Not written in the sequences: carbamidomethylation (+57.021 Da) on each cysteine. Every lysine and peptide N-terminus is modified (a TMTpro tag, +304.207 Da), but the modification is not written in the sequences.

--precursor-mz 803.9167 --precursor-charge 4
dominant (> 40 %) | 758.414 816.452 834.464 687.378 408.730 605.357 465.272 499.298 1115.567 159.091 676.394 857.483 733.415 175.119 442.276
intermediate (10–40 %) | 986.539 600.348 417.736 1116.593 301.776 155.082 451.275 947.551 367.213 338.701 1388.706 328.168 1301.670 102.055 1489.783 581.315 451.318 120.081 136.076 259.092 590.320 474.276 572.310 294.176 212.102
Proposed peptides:
1) AASAAGTIMTLSSWATSSVEEVASTGPGIR - 99%
PTMs: only the fixed ones
Formula: C131[13C]7H227N35[15N]2O48S
Mass error: +0.7 ppm
Bonds covered: 15 of 29
Order taken from the database: A1-A4, M9-T16, S18-V19, P27-I29
Peak identities: 758.41 y8, 816.45 b7-H2O, 834.46 b7, 687.38 y7, 605.36 b4, 499.30 y5, 1115.57 y11, 159.09 imm. W, 676.39 b5, 857.48 y9, 733.42 b6, 175.12 y1, 442.28 y4, 600.35 y6, 155.08 int. GP, 947.55 b8, 1388.71 y14, 1301.67 y13, 102.06 imm. E, 259.09 int. EE, 212.10 int. GPG

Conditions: Sample origin: Arabidopsis thaliana. Sample conditions: material: seedlings; medium: MS solid medium. Cleaved with trypsin. Instrument: Q Exactive HF, HCD.